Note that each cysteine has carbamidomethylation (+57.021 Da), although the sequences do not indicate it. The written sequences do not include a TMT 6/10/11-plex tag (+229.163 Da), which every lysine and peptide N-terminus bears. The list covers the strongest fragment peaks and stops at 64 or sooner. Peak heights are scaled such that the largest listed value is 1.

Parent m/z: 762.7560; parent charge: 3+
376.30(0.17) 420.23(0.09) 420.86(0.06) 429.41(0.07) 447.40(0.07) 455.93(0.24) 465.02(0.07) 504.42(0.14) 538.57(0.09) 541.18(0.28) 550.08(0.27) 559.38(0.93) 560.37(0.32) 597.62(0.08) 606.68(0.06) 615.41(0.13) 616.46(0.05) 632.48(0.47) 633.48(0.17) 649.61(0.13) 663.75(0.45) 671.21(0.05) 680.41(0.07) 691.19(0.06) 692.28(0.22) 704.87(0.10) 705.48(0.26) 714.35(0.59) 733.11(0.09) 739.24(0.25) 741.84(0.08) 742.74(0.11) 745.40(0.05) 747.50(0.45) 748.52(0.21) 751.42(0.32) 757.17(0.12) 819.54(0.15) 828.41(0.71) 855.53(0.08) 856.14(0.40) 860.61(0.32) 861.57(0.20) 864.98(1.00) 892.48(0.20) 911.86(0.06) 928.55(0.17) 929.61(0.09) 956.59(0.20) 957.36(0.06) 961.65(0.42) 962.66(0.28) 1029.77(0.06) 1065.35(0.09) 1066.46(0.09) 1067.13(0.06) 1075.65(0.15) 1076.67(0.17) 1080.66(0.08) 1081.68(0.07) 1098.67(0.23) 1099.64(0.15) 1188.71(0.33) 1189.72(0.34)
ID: TLDPNSAFLHTLDQQK
Confidence: very high, 99%
Modifications: only the fixed ones; Formula: C96[13C]8H166N24[15N]2O31; Intensity explained: 57%; Neutral mass: 2285.246 Da
Annotated peaks: 376.30 [y1], 504.42 [y2], 632.48 [y3], 747.50 [y4], 860.61 [y5], 961.65 [y6], 1098.67 [y7], 550.08 [y7 2+], 606.68 [y8 2+], 559.38 [b3], 928.55 [b7], 1075.65 [b8], 538.57 [b8 2+], 1188.71 [b9], 663.75 [b10 2+], 714.35 [b11 2+], 828.41 [b13 2+], 1080.66 [y7-H2O], 855.53 [y13-H2O 2+], 615.41 [y3-NH3 or y14 3+], 757.17 [precursor-H2O 3+], 560.37 [b3 13C], 633.48 [y3 13C], 748.52 [y4 13C], 861.57 [y5 13C], 929.61 [b7 13C], 962.66 [y6 13C], 1099.64 [y7 13C]

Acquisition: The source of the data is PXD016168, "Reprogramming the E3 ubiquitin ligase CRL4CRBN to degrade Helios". Derived from Homo sapiens. Proteolysis: trypsin. MS instrument: Orbitrap Fusion Lumos | fragmentation: CID. Low-resolution MS/MS; allow 0.5 m/z on fragment masses.